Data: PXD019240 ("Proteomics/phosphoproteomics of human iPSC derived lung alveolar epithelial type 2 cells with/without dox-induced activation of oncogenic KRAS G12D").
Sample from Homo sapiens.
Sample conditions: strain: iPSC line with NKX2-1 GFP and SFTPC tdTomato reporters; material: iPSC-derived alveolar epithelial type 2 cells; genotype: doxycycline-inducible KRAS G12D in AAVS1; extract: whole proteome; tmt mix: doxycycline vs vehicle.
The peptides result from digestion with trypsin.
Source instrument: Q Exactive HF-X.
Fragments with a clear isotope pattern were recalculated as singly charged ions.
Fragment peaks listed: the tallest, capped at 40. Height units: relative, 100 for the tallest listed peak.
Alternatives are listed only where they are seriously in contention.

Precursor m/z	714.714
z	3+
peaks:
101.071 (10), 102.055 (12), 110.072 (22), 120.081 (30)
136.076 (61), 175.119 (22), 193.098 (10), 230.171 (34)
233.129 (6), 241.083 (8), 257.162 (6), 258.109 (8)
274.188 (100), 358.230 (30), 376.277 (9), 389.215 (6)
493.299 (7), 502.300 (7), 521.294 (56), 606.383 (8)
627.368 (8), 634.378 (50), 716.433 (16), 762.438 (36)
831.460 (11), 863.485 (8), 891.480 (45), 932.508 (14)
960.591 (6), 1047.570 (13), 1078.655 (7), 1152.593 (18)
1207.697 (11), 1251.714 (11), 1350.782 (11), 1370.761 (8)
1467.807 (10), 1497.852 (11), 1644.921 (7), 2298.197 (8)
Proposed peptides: {"[TMT6plex]-QYLQEVGYTDTILDVR": "99%"}
PTMs: a TMT 6/10/11-plex tag on the N-terminus
Bond coverage: 14 of 15
Source protein: Striatin-3 (STRN3, Q13033)
Protein positions: 181-196
Neutral mass: 2141.120 Da
Fragment annotation: 101.071 immonium Q | 102.055 immonium E | 136.076 immonium Y | 175.119 y1+ | 230.171 tag ion | 257.162 y2-NH3+ | 258.109 internal QE | 274.188 y2+ | 358.230 b1+ | 389.215 y3+ | 493.299 a2+ | 502.300 y4+ | 521.294 b2+ | 606.383 a3+ | 634.378 b3+ | 716.433 y6+ | 762.438 b4+ | 831.460 y7+ | 863.485 a5+ | 891.480 b5+ | 932.508 y8+ | 1047.570 b7+ | 1152.593 y10+